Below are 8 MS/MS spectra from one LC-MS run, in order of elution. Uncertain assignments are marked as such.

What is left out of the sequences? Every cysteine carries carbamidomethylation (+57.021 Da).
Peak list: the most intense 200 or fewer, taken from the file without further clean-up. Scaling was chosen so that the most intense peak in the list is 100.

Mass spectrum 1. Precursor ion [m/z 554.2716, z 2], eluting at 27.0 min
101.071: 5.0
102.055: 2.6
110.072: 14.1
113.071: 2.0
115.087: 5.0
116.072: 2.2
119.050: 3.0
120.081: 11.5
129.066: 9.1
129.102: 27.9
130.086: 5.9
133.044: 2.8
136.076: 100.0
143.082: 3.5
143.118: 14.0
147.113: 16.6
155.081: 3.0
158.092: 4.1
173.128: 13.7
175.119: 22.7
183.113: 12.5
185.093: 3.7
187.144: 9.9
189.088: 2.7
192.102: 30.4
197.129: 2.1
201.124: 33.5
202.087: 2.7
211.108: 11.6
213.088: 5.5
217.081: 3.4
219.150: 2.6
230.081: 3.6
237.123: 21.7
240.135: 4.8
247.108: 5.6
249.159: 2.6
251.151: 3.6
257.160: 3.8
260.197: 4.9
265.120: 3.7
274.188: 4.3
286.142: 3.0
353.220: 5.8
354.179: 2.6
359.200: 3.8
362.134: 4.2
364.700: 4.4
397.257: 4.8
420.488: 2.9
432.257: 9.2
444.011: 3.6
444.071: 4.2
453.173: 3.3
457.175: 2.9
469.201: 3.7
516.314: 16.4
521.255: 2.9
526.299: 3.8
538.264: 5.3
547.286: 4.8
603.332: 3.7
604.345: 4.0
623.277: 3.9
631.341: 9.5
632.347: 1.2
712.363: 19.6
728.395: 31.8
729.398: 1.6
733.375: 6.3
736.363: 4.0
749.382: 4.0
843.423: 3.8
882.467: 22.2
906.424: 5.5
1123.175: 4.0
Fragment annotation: 147.113 y(1), 260.197 y(2), 516.314 y(5), 631.341 y(6), 728.395 y(7), 364.700 y(7)++, 843.423 y(8), 265.120 b(2), 129.102 y(1)-H2O, 130.086 y(1)-NH3, 247.108 b(2)-H2O, 362.134 b(3)-H2O, 237.123 a(2), 469.201 internal PDGAQ, 101.071 Q immonium, 136.076 Y immonium, 632.347 y(6) iso1, 729.398 y(7) iso1
Proposed sequence: YTDPDGAQLK - firm, 99%

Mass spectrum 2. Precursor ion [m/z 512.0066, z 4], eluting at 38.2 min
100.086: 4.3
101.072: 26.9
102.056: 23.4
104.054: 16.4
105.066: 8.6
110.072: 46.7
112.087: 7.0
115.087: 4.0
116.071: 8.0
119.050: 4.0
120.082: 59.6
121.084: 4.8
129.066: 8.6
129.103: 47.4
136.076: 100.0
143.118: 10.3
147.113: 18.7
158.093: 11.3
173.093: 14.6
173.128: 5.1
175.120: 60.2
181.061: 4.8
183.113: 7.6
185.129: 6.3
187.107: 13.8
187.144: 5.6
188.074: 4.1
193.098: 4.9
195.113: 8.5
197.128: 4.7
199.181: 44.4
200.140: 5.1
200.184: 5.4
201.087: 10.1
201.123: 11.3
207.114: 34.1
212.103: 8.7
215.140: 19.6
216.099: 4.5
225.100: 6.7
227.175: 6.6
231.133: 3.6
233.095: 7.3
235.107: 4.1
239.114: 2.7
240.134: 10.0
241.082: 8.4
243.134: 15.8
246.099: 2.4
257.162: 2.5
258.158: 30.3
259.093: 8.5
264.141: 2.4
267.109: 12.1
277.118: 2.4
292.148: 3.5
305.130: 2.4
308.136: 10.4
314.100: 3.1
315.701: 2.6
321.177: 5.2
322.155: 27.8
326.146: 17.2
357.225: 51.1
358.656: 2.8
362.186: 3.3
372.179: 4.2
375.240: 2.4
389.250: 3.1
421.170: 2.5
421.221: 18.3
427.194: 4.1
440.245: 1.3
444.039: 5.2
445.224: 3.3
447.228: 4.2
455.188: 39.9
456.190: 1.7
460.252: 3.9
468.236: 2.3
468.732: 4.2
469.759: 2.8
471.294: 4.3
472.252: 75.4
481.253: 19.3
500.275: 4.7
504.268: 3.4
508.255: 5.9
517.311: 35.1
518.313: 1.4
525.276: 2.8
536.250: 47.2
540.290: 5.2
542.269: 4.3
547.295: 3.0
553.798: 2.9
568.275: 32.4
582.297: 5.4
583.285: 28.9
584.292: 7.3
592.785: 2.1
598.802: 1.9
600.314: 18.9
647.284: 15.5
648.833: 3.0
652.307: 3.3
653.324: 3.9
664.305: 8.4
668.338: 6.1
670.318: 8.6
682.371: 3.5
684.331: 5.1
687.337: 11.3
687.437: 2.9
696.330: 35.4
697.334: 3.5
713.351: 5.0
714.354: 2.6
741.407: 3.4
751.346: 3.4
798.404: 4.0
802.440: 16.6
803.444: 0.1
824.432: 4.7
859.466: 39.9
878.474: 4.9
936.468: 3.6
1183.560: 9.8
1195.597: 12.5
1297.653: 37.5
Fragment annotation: 175.120 y(1), 322.155 y(2), 421.221 y(3), 536.250 y(4), 664.305 y(5), 751.346 y(6), 326.146 b(3), 455.188 b(4), 568.275 b(5), 696.330 b(6), 824.432 b(7), 1195.597 b(10), 542.269 b(14)+++, 158.093 y(1)-NH3, 258.158 y(2)-CH4SO, 305.130 y(2)-NH3, 357.225 y(3)-CH4SO, 472.252 y(4)-CH4SO, 600.314 y(5)-CH4SO, 647.284 y(5)-NH3, 308.136 b(3)-H2O, 460.252 b(8)-H2O++, 525.276 b(9)-NH3++, 427.194 a(4), 668.338 a(6), 372.179 internal IEE, 500.275 internal KIEE, 508.255 internal HEIQ, 101.072 Q immonium, 102.056 E immonium, 104.054 M immonium, 110.072 H immonium, 112.087 R-NH3 immonium, 456.190 b(4) iso1, 697.334 b(6) iso1
Proposed sequence: TSHEIQKIEEVSQDVM(ox)R - firm, 99%

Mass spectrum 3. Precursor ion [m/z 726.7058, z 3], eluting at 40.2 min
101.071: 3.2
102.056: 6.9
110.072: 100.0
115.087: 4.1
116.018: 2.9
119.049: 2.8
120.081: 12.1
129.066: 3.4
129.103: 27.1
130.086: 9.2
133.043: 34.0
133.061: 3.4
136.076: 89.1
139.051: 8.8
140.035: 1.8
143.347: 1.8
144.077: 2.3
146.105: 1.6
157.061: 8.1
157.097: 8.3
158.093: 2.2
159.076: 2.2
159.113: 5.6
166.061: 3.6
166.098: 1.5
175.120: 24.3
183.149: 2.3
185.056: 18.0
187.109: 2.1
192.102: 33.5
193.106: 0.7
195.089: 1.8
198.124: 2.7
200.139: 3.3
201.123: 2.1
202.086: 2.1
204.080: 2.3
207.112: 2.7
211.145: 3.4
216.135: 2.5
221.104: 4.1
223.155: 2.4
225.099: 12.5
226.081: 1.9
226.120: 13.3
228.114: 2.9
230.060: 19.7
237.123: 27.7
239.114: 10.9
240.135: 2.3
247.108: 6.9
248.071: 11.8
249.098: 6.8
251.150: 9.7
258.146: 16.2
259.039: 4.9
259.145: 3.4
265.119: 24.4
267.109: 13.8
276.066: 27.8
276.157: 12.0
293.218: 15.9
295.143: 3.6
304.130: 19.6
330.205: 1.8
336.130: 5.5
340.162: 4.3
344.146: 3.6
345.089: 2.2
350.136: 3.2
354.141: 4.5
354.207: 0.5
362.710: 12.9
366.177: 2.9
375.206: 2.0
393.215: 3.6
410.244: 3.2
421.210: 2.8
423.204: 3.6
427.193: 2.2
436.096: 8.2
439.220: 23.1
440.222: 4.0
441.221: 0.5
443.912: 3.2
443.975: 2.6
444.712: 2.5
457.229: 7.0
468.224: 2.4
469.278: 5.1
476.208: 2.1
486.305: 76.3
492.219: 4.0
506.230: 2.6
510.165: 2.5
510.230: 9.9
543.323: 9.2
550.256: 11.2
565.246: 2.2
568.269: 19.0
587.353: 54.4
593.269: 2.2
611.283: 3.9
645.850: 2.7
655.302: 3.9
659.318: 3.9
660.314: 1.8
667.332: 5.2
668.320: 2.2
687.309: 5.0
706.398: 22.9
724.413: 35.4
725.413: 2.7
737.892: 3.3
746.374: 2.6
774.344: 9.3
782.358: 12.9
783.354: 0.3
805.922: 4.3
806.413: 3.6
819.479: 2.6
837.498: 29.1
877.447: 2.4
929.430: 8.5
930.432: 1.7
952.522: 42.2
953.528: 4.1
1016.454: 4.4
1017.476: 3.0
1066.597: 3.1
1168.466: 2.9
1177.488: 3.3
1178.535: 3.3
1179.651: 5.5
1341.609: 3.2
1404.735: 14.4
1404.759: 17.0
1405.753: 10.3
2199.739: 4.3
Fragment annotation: 175.120 y(1), 486.305 y(4), 587.353 y(5), 724.413 y(6), 362.710 y(6)++, 837.498 y(7), 952.522 y(8), 1179.651 y(10), 1404.759 y(12), 265.119 b(2), 421.210 b(4), 550.256 b(5), 687.309 b(6), 774.344 b(7), 1341.609 b(12), 158.093 y(1)-NH3, 469.278 y(4)-NH3, 706.398 y(6)-H2O, 819.479 y(7)-H2O, 410.244 y(7)-H2O++, 645.850 y(11)-NH3++, 737.892 y(13)-NH3++, 805.922 y(14)-H2O++, 806.413 y(14)-NH3++, 247.108 b(2)-H2O, 304.130 b(3)-H2O, 427.193 b(8)-H2O++, 237.123 a(2), 393.215 a(4), 659.318 a(6), 129.103 internal GV-CO, 157.097 internal GV, 159.076 internal TG, 183.149 internal PL-CO, 198.124 internal PQ-CO, 211.145 internal PL, 221.104 internal HT-H2O, 223.155 internal LH-CO, 225.099 internal HS, 226.120 internal PQ, 239.114 internal HT, 240.135 internal TGV-H2O, 249.098 internal EH-H2O, 251.150 internal LH, 258.146 internal TGV, 267.109 internal EH, 336.130 internal EHS-H2O, 340.162 internal PQN, 354.141 internal EHS, 366.177 internal VEH, 101.071 Q immonium, 102.056 E immonium, 110.072 H immonium, 136.076 Y immonium, 725.413 y(6) iso1, 953.528 y(8) iso1, 1405.753 y(12) iso1
Proposed sequence: YTGVEHSPQNIDLHTPLTR - firm, 99%
Apparently also in the isolation window: CDCSFDVEYEK (2+), giving 276.066 b(2), 276.157 y(2), 436.096 b(3), 439.220 y(3), 667.332 y(5), 782.358 y(6), 929.430 y(7), 1016.454 y(8)

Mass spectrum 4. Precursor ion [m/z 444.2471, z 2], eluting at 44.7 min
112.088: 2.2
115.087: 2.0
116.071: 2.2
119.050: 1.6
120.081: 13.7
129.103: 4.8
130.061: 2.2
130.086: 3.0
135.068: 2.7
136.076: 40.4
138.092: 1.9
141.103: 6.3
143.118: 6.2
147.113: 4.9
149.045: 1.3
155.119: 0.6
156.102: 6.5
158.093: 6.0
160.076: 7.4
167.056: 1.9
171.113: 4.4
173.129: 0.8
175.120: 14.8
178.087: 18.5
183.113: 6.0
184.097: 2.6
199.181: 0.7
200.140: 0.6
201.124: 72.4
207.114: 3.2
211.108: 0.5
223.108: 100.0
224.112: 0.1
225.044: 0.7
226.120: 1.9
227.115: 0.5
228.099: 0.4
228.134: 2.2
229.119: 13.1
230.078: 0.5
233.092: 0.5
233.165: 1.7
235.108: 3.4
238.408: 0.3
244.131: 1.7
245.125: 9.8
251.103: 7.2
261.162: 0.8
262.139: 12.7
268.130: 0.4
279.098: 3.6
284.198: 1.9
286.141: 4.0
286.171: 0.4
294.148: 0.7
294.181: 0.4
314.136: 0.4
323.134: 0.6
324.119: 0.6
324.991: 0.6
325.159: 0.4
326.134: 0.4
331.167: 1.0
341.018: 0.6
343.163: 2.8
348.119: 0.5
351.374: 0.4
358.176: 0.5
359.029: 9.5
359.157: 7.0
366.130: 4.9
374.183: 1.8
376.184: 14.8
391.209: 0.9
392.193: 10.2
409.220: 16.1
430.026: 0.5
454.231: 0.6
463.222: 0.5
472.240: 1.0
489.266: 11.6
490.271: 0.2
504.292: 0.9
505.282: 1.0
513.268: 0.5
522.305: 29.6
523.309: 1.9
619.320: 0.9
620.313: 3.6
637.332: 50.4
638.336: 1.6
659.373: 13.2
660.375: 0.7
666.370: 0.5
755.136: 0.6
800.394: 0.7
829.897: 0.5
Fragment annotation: 147.113 y(1), 262.139 y(2), 376.184 y(3), 489.266 y(4), 659.373 y(6), 229.119 b(2), 286.141 b(3), 129.103 y(1)-H2O, 130.086 y(1)-NH3, 244.131 y(2)-H2O, 358.176 y(3)-H2O, 359.157 y(3)-NH3, 472.240 y(4)-NH3, 211.108 b(2)-H2O, 268.130 b(3)-H2O, 201.124 a(2), 284.198 internal LGI, 343.163 internal LND, 490.271 y(4) iso1, 660.375 y(6) iso1
Proposed sequence: DLGILNDK - fair, 70%; or DLGLLNDK - speculative, 25%
Mass alone cannot separate the I and L versions.
Apparently also in the isolation window: SYDIFSR (2+), giving 175.120 y(1), 251.103 b(2), 366.130 b(3), 409.220 y(3), 522.305 y(4), 637.332 y(5), 800.394 y(6)

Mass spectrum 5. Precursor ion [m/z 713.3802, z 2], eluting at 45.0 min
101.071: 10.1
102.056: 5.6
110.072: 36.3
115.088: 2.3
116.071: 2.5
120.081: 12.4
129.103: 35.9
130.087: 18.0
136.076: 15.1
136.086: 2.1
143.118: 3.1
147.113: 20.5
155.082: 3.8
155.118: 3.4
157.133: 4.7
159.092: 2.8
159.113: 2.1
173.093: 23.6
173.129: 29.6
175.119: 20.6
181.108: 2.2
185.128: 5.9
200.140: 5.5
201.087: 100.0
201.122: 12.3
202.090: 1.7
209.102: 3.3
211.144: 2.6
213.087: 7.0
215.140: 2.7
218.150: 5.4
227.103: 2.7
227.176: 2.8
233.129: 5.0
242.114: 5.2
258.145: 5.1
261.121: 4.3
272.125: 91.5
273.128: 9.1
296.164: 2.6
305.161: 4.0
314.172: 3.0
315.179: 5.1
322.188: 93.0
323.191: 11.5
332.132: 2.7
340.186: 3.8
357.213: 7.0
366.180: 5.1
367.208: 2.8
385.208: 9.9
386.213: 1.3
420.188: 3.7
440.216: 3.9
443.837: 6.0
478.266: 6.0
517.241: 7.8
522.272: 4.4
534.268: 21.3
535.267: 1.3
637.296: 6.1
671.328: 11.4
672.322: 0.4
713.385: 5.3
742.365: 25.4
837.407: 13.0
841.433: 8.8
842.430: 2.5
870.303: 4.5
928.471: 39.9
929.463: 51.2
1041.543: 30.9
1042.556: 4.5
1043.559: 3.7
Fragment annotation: 175.119 y(1), 322.188 y(2), 534.268 y(4), 671.328 y(5), 742.365 y(6), 841.433 y(7), 928.471 y(8), 1041.543 y(9), 201.087 b(2), 272.125 b(3), 385.208 b(4), 305.161 y(2)-NH3, 420.188 y(3)-NH3, 517.241 y(4)-NH3, 173.093 a(2), 357.213 a(4), 713.385 prec++, 157.133 internal AL-CO, 173.129 internal IS-CO, 181.108 internal AH-CO, 185.128 internal AL, 201.122 internal IS, 209.102 internal AH, 213.087 internal PD, 227.176 internal LI, 258.145 internal SVA, 296.164 internal EAL-H2O, 314.172 internal EAL, 102.056 E immonium, 110.072 H immonium, 120.081 F immonium, 202.090 b(2) iso1, 273.128 b(3) iso1, 323.191 y(2) iso1, 386.213 b(4) iso1, 535.267 y(4) iso1, 842.430 y(7) iso1, 1042.556 y(9) iso1, 1043.559 y(9) iso2
Proposed sequence: AEALISVAHPDFR - firm, 99%

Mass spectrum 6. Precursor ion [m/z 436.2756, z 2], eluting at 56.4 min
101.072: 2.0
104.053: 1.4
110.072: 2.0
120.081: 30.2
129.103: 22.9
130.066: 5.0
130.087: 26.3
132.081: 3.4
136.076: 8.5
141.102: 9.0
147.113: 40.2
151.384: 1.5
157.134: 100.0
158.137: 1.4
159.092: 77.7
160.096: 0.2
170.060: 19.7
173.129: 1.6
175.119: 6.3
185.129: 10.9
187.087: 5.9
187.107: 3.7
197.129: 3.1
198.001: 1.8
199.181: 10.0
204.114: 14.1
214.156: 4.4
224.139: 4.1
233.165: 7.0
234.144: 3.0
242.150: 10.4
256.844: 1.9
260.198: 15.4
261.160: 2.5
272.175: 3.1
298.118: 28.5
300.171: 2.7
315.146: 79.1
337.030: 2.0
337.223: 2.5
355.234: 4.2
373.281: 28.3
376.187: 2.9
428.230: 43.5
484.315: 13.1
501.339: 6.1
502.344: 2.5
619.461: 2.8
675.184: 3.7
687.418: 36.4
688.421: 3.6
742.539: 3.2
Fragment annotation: 147.113 y(1), 260.198 y(2), 373.281 y(3), 501.339 y(4), 687.418 y(5), 185.129 b(2), 129.103 y(1)-H2O, 130.087 y(1)-NH3, 484.315 y(4)-NH3, 157.134 a(2), 214.156 internal QL-CO, 242.150 internal QL, 272.175 internal LW-CO, 300.171 internal LW, 315.146 internal WQ, 355.234 internal QLI, 428.230 internal LWQ, 101.072 Q immonium, 159.092 W immonium, 158.137 a(2) iso1, 160.096 W immonium iso1, 502.344 y(4) iso1, 688.421 y(5) iso1
Proposed sequence: ALWQLIK - firm, 98%

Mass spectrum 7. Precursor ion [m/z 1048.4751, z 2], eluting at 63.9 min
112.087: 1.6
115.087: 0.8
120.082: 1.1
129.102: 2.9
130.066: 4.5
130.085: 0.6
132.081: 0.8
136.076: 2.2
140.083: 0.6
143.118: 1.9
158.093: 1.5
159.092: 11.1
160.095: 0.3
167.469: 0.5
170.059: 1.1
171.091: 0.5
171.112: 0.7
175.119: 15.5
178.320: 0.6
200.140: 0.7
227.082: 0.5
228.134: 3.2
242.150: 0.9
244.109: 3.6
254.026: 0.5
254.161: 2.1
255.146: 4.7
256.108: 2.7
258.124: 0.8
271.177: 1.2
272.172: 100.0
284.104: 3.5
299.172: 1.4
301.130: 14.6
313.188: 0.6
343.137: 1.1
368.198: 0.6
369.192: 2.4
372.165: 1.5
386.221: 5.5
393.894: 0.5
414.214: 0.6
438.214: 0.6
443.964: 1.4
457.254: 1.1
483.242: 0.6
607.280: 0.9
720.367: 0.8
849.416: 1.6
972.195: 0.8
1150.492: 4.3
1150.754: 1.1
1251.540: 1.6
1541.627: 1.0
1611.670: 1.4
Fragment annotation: 175.119 y(1), 272.172 y(2), 607.280 y(5), 720.367 y(6), 849.416 y(7), 1150.492 y(10), 1251.540 y(11), 1611.670 y(14), 244.109 b(2), 301.130 b(3), 414.214 b(4), 158.093 y(1)-NH3, 254.161 y(2)-H2O, 255.146 y(2)-NH3, 369.192 y(3)-H2O, 386.221 a(4), 143.118 internal GI-CO, 171.112 internal GI, 228.134 internal GGI, 242.150 internal GIA, 299.172 internal GGIA, 112.087 R-NH3 immonium, 136.076 Y immonium, 159.092 W immonium, 160.095 W immonium iso1
Proposed sequence: WGGIASSWTGEDELGYDPR - good, 90%

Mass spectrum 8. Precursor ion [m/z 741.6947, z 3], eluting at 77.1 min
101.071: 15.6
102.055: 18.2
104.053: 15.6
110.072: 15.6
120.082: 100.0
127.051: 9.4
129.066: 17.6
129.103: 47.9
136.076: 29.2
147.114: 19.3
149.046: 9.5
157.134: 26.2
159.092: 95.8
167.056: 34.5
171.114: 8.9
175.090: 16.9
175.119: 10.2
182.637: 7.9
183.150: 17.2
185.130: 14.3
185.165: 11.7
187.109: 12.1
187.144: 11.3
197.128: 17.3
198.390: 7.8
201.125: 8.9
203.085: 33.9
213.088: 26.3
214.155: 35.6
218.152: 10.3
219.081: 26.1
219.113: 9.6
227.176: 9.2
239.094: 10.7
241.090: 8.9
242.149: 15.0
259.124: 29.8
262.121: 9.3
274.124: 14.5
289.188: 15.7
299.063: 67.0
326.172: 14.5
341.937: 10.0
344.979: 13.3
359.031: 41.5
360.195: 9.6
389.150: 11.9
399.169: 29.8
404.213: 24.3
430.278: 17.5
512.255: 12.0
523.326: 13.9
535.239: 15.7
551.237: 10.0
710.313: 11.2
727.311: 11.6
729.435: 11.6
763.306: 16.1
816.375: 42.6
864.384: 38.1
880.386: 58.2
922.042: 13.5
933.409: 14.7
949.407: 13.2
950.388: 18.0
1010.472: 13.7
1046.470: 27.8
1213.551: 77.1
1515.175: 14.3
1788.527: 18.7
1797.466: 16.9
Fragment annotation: 147.114 y(1), 218.152 y(2), 289.188 y(3), 404.213 y(4), 880.386 y(10), 203.085 b(2), 274.124 b(3), 535.239 b(5), 933.409 b(8), 1046.470 b(9), 129.103 y(1)-H2O, 201.125 y(2)-NH3, 175.090 a(2), 242.149 internal ALG, 399.169 internal PDW, 512.255 internal PDWI, 104.053 M immonium, 120.082 F immonium, 159.092 W immonium
Proposed sequence: MAAFNPDWIIALGGGSAM(ox)DAAK - good, 90%

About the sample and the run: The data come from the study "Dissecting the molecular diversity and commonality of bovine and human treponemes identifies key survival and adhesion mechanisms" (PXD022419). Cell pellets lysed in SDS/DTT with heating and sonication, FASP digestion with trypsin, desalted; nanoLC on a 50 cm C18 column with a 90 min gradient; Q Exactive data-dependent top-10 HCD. The sample: material: cell pellet. The protease here was trypsin. MS instrument: Q Exactive.